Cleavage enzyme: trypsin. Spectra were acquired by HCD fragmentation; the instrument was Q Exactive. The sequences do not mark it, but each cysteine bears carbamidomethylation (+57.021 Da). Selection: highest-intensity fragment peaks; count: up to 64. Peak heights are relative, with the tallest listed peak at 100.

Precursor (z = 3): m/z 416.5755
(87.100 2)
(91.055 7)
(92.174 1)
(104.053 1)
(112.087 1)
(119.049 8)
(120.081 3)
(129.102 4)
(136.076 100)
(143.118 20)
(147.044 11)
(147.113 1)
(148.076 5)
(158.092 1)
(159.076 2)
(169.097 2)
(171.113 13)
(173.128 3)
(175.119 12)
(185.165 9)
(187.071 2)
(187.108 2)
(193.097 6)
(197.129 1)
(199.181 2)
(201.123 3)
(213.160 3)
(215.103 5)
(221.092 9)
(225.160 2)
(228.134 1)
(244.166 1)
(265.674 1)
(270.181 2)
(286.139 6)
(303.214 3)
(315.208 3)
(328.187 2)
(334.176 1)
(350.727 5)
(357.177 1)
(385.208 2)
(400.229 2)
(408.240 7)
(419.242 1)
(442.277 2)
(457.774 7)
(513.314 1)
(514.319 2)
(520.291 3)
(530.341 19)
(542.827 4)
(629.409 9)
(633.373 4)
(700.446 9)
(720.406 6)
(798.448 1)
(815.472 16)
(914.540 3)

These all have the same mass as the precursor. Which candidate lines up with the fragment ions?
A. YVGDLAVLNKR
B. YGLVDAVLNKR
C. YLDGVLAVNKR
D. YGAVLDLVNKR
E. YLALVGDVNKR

B

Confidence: 99%
Identified fragments: 112.087 [Imm-R-NH3]; 136.076 [Imm-Y]; 143.118 [int(GL-CO)]; 158.092 [y_1-NH3]; 159.076 [int(DA-CO)]; 171.113 [int(GL)]; 175.119 [y_1]; 185.165 [int(LV-CO)]; 187.071 [int(DA)]; 187.108 [int(VD-CO)]; 193.097 [a_2]; 213.160 [int(LV)]; 215.103 [int(VD)]; 221.092 [b_2]; 228.134 [int(LN)]; 265.674 [y_4 2+]; 270.181 [int(GLV)]; 286.139 [int(VDA)]; 303.214 [y_2]; 315.208 [y_5 2+]; 328.187 [int(LVD)]; 334.176 [b_3]; 350.727 [y_6 2+]; 385.208 [int(GLVD)]; 400.229 [y_3-NH3]; 408.240 [y_7 2+]; 457.774 [y_8 2+]; 513.314 [y_4-NH3]; 514.319 [y_9 2+]; 530.341 [y_4]; 542.827 [y_10 2+]; 629.409 [y_5]; 700.446 [y_6]; 798.448 [y_7-NH3]; 815.472 [y_7]; 914.540 [y_8]